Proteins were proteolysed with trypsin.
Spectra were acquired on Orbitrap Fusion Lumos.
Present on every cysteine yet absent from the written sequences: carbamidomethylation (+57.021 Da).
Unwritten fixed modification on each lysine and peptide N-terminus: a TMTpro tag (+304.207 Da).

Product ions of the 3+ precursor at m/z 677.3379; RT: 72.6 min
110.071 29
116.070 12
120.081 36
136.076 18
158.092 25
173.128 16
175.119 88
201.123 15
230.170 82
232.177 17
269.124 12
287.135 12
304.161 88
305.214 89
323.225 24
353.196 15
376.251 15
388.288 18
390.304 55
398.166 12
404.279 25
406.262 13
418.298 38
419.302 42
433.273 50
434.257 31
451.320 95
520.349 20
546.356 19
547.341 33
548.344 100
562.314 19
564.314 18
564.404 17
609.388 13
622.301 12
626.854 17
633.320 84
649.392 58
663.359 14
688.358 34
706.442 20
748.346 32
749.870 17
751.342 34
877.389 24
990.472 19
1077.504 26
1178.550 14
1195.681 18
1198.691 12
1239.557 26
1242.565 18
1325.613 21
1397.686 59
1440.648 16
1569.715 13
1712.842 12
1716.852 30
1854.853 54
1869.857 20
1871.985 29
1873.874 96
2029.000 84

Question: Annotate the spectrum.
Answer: 175.119 is y1; 304.161 is y2; 633.320 is y5; 748.346 is y6; 877.389 is y7; 990.472 is y8; 1077.504 is y9; 1178.550 is y10; 1325.613 is y11; 1440.648 is y12; 434.257 is b1; 353.196 is b3(2+); 1397.686 is b9; 749.870 is b10(2+); 158.092 is y1-NH3; 287.135 is y2-NH3; 688.358 is b3-NH3; 406.262 is a1; 120.081 is immonium F; 305.214 is intact tag

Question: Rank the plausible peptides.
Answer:
* ERDFTSLEN[+0.9840]TVEER (prob. 99%)

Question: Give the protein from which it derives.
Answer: Cytoskeleton-associated protein 4 (Ckap4, Q8BMK4), residues 206 to 219.

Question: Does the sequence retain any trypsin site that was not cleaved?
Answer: missed=1; after R2.

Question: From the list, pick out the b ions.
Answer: b1, b3, b9 and b10.

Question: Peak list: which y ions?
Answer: y1, y2, y5, y6, y7, y8, y9, y10, y11 and y12.